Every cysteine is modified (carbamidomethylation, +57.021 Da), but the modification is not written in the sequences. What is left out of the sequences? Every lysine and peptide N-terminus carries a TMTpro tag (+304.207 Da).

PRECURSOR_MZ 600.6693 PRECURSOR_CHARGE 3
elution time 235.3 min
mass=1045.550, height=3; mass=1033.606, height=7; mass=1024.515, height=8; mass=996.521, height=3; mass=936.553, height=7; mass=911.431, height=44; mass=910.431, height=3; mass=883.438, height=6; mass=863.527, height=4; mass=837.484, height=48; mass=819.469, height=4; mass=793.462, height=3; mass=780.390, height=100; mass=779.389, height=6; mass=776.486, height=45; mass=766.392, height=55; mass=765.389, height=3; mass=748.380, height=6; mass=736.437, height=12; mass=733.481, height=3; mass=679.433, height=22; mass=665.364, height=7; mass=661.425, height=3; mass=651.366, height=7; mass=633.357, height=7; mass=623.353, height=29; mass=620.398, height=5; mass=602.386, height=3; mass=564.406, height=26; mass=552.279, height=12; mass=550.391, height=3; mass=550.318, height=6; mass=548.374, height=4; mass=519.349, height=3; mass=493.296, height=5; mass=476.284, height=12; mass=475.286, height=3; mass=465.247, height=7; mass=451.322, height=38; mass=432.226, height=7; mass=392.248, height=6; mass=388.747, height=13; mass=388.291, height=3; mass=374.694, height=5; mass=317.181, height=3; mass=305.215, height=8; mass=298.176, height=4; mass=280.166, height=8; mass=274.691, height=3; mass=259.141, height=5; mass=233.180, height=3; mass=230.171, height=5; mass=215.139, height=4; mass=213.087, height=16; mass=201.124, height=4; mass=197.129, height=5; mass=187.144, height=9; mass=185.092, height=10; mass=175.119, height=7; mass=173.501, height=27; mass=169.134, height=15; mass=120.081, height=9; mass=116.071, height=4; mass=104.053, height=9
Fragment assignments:
y1 +K: 451.322
y2 +L: 564.406
y3 +D: 679.433
y4 +P: 776.486
y4^2+: 388.747
b1 +C: 465.247
b2 +S: 552.279
b3 +L: 665.364
b4 +D: 780.390
b5 +M: 911.431
b6 +I: 1024.515
y3-H2O: 661.425
a5: 883.438
a6: 996.521
PD-CO internal: 185.092
SL internal: 201.124
PD internal: 213.087
M immonium: 104.053
cleaved tag: 305.215
Sequence: CSLDMIPDLK - 0.99
Mods: only the fixed ones; Formula: C66[13C]14H136N14[15N]4O23S2; Monoisotopic mass: 1798.9818 Da; Error: +2.4 ppm; Backbone bonds with an ion: 9 of 9; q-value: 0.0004; From protein: Myoferlin (Myof, Q69ZN7); Order taken from the database: none

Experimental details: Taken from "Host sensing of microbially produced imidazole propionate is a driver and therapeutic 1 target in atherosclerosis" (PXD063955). Sample organism: Mus musculus. Enzyme used for proteolysis: trypsin. Mass spectrometer: Orbitrap Fusion. Fragmentation method: HCD.